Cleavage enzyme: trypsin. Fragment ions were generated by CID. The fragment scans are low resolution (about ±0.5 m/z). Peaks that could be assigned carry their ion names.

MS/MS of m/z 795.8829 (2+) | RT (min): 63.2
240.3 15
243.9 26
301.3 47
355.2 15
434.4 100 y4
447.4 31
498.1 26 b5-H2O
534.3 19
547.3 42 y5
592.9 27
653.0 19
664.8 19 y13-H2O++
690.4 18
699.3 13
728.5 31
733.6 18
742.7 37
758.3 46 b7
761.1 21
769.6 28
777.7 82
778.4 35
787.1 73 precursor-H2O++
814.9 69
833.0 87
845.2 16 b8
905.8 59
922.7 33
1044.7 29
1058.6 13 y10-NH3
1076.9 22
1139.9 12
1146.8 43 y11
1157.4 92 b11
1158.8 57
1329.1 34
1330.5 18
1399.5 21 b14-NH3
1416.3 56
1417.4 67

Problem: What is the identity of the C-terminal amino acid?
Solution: Arginine (R).

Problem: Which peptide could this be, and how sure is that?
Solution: DEVTALESQALDGSR
Probability correct: 99%

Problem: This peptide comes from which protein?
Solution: Uncharacterized protein YPO0396 (SAMN02745229_04020, A0A1M6G3Y7, Butyrivibrio fibrisolvens), residues 748 to 762.